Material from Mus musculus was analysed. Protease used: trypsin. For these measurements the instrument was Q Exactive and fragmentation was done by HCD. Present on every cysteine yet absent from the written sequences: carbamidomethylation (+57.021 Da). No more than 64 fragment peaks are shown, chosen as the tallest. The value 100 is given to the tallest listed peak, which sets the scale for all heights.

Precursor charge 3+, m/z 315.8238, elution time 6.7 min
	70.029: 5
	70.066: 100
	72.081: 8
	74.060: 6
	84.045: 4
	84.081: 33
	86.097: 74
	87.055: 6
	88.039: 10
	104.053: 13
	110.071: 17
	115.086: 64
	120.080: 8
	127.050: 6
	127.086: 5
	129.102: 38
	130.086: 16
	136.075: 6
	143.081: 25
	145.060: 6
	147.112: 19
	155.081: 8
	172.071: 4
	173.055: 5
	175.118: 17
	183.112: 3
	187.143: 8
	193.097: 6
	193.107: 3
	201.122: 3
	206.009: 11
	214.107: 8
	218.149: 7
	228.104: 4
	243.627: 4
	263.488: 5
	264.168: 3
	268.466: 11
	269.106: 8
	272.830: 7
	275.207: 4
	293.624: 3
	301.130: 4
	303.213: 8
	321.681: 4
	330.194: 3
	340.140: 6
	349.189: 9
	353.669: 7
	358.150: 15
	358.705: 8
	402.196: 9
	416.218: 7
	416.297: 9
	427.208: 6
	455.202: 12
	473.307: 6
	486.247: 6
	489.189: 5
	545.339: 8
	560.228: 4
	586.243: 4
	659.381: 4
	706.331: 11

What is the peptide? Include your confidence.
AAPGYHMAK
ID confidence: 99%
Lower-ranked matches: none in contention

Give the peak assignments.
- 147.11: y1
- 74.06: y1^2
- 218.15: y2
- 349.19: y3
- 486.25: y4
- 243.63: y4^2
- 706.33: y6
- 353.67: y6^2
- 402.20: y7^2
- 268.47: y7^3
- 143.08: b2
- 129.10: y1-H2O
- 130.09: y1-NH3
- 201.12: y2-NH3
- 115.09: a2
- 127.09: int(PG-CO)
- 155.08: int(PG)
- 269.11: int(HM)
- 301.13: int(YH)
- 340.14: int(HMA)
- 358.15: int(GYH)
- 455.20: int(PGYH)
- 489.19: int(GYHM)
- 586.24: int(PGYHM)
- 70.07: imm P
- 84.08: imm K-NH3
- 104.05: imm M
- 110.07: imm H
- 136.08: imm Y